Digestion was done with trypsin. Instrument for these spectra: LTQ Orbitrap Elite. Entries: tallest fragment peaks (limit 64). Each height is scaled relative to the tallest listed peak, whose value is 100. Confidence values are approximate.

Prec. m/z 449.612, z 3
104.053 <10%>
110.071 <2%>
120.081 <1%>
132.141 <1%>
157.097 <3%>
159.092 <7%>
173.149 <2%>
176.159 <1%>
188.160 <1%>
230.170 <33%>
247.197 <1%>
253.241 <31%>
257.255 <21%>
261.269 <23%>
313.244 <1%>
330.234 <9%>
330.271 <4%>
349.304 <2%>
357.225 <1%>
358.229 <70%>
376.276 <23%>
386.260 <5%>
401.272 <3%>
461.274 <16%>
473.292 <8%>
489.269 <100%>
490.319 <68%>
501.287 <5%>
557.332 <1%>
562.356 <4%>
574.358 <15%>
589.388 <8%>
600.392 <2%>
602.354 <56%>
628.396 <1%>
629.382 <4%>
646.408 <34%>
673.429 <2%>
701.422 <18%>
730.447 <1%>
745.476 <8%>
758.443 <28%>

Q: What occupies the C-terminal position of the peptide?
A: That is lysine (K).

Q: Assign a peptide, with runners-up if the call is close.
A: (+229.16)-QMIVGVNK(+229.16)
Confidence: firm, 99%

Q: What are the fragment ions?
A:
| m/z | ion |
|---|---|
| 489.269 | b_2 |
| 358.229 | b_1 |
| 490.319 | y_2 |
| 602.354 | b_3 |
| 646.408 | y_4 |
| 230.170 | tag ion |
| 758.443 | b_5 |
| 376.276 | y_1 |
| 701.422 | b_4 |
| 461.274 | a_2 |
| 574.358 | a_3 |
| 104.053 | immonium M |
| 330.234 | a_1 |
| 745.476 | y_5 |
| 589.388 | y_3 |
| 473.292 | y_2-NH3 |
| 629.382 | y_4-NH3 |
| 157.097 | internal VG |
| 673.429 | a_4 |
| 730.447 | a_5 |
| 628.396 | y_4-H2O |

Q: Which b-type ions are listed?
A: b1, b2, b3, b4 and b5.

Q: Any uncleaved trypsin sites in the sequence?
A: Missed sites: 0.

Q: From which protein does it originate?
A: Elongation factor 1-alpha (EF1-alpha, Q6BD10), residues 147 to 154; it is shared, with other genes numbering 1.